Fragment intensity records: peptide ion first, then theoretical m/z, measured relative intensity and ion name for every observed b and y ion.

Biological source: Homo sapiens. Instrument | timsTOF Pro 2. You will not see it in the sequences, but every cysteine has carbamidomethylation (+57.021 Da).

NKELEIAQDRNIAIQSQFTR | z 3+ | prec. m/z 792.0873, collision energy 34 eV
- m=243.145 h=87 [b2]
- m=276.167 h=18 [y2]
- m=372.188 h=16 [b3]
- m=485.272 h=91 [b4]
- m=551.294 h=15 [y4]
- m=614.314 h=29 [b5]
- m=638.326 h=15 [y5]
- m=667.370 h=47 [y11^2+]
- m=727.398 h=32 [b6]
- m=748.397 h=71 [b13^2+]
- m=766.384 h=38 [y6]
- m=788.913 h=74 [y13^2+]
- m=798.436 h=49 [b7]
- m=804.939 h=81 [b14^2+]
- m=824.432 h=69 [y14^2+]
- m=879.468 h=34 [y7]
- m=880.974 h=15 [y15^2+]
- m=926.494 h=53 [b8]
- m=945.495 h=37 [y16^2+]
- m=950.505 h=15 [y8]
- m=1002.037 h=100 [y17^2+]
- m=1066.558 h=38 [y18^2+]
- m=1197.622 h=69 [b10]

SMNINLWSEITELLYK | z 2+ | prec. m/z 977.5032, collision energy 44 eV
- m=219.080 h=13 [b2]
- m=310.176 h=30 [y2]
- m=333.123 h=100 [b3]
- m=423.260 h=31 [y3]
- m=446.207 h=27 [b4]
- m=536.344 h=46 [y4]
- m=560.250 h=34 [b5]
- m=665.387 h=7 [y5]
- m=673.334 h=50 [b6]
- m=766.435 h=27 [y6]
- m=859.413 h=47 [b7]
- m=879.519 h=26 [y7]
- m=1008.561 h=28 [y8]
- m=1075.488 h=6 [b9]
- m=1095.593 h=40 [y9]
- m=1188.572 h=6 [b10]
- m=1281.672 h=30 [y10]
- m=1289.620 h=18 [b11]
- m=1394.757 h=29 [y11]
- m=1508.800 h=39 [y12]
- m=1531.746 h=13 [b13]
- m=1621.884 h=6 [y13]

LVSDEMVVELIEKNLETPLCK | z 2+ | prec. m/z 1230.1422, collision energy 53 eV
- m=517.280 h=20 [y4]
- m=618.328 h=9 [y5]
- m=675.302 h=10 [b6]
- m=747.371 h=10 [y6]
- m=873.439 h=28 [b8]
- m=974.498 h=38 [y8]
- m=1102.593 h=38 [y9]
- m=1231.635 h=100 [y10]
- m=1586.846 h=9 [y13]

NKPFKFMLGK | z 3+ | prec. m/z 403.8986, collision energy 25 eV
- m=317.218 h=62 [y3]
- m=362.215 h=20 [y6^2+]
- m=435.749 h=91 [y7^2+]
- m=448.259 h=100 [y4]
- m=484.275 h=31 [y8^2+]
- m=548.323 h=75 [y9^2+]
- m=595.327 h=72 [y5]
- m=723.422 h=16 [y6]
- m=762.430 h=59 [b6]
- m=870.491 h=56 [y7]

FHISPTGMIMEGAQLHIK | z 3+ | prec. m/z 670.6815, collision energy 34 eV
- m=285.135 h=20 [b2]
- m=319.703 h=17 [y5^2+]
- m=370.690 h=11 [b7^2+]
- m=383.732 h=30 [y7^2+]
- m=397.256 h=27 [y3]
- m=398.219 h=55 [b3]
- m=436.210 h=28 [b8^2+]
- m=448.253 h=34 [y8^2+]
- m=485.251 h=19 [b4]
- m=492.752 h=25 [b9^2+]
- m=510.340 h=5 [y4]
- m=513.774 h=14 [y9^2+]
- m=558.272 h=28 [b10^2+]
- m=570.316 h=31 [y10^2+]
- m=638.398 h=30 [y5]
- m=683.351 h=25 [b6]
- m=709.436 h=20 [y6]
- m=740.373 h=21 [b7]
- m=763.397 h=12 [y14^2+]
- m=766.457 h=100 [y7]
- m=863.455 h=4 [y16^2+]
- m=871.413 h=88 [b8]
- m=895.500 h=50 [y8]
- m=984.497 h=42 [b9]
- m=1026.540 h=28 [y9]
- m=1115.538 h=11 [b10]
- m=1139.624 h=16 [y10]
- m=1327.686 h=10 [y12]
- m=1428.734 h=5 [y13]
- m=1525.786 h=4 [y14]
- m=1613.781 h=4 [b15]

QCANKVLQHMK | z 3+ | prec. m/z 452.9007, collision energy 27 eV
- m=278.153 h=22 [y2]
- m=289.096 h=10 [b2]
- m=360.134 h=20 [b3]
- m=378.215 h=22 [y6^2+]
- m=415.212 h=42 [y3]
- m=442.263 h=12 [y7^2+]
- m=499.284 h=30 [y8^2+]
- m=534.803 h=24 [y9^2+]
- m=543.271 h=43 [y4]
- m=605.795 h=15 [b10^2+]
- m=656.355 h=100 [y5]
- m=701.340 h=11 [b6]
- m=755.423 h=20 [y6]
- m=814.424 h=20 [b7]
- m=883.518 h=26 [y7]
- m=942.483 h=28 [b8]

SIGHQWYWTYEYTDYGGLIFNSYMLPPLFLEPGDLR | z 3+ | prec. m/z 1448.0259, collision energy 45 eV
- m=288.203 h=45 [y2]
- m=557.304 h=49 [y5]
- m=578.822 h=30 [y10^2+]
- m=627.348 h=100 [y11^2+]
- m=686.347 h=11 [y6]
- m=709.342 h=12 [b6]
- m=799.431 h=22 [y7]
- m=874.458 h=43 [y15^2+]
- m=946.499 h=53 [y8]
- m=1146.609 h=24 [y20^2+]
- m=1156.636 h=47 [y10]
- m=1159.532 h=26 [b9]
- m=1167.529 h=12 [b19^2+]
- m=1253.689 h=52 [y11]
- m=1256.651 h=12 [y22^2+]
- m=1298.084 h=29 [b21^2+]
- m=1341.600 h=53 [b22^2+]
- m=1366.773 h=46 [y12]
- m=1488.652 h=11 [b24^2+]
- m=1510.741 h=23 [y26^2+]
- m=1545.194 h=32 [b25^2+]

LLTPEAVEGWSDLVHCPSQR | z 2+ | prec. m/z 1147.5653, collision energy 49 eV
- m=487.262 h=26 [y4]
- m=647.293 h=60 [y5]
- m=784.352 h=29 [y6]
- m=996.504 h=100 [y8]
- m=1111.531 h=64 [y9]

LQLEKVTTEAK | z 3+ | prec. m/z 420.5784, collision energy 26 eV
- m=218.150 h=100 [y2]
- m=242.150 h=24 [b2]
- m=347.193 h=29 [y3]
- m=355.234 h=19 [b3]
- m=388.729 h=83 [y7^2+]
- m=448.240 h=72 [y4]
- m=453.251 h=51 [y8^2+]
- m=549.288 h=37 [y5]
- m=648.356 h=66 [y6]
- m=711.440 h=20 [b6]
- m=776.451 h=49 [y7]
- m=905.494 h=41 [y8]

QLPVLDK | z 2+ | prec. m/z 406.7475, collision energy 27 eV
- m=262.140 h=6 [y2]
- m=339.203 h=45 [b3]
- m=375.224 h=100 [y3]
- m=474.292 h=23 [y4]
- m=571.345 h=53 [y5]

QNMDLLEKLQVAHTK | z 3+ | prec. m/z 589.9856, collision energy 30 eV
- m=248.160 h=39 [y2]
- m=385.219 h=100 [y3]
- m=462.785 h=38 [y8^2+]
- m=555.325 h=55 [y5]
- m=583.848 h=13 [y10^2+]
- m=602.260 h=34 [b5]
- m=640.390 h=47 [y11^2+]
- m=683.383 h=52 [y6]
- m=697.904 h=56 [y12^2+]
- m=796.468 h=56 [y7]
- m=820.445 h=16 [y14^2+]
- m=924.562 h=57 [y8]
- m=1053.605 h=17 [y9]

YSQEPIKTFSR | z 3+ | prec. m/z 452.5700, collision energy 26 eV
- m=409.219 h=39 [y3]
- m=424.753 h=47 [y7^2+]
- m=510.267 h=100 [y4]
- m=553.304 h=9 [y9^2+]
- m=596.820 h=61 [y10^2+]
- m=638.362 h=44 [y5]
- m=718.341 h=9 [b6]
- m=751.446 h=29 [y6]
- m=848.499 h=9 [y7]
- m=977.541 h=46 [y8]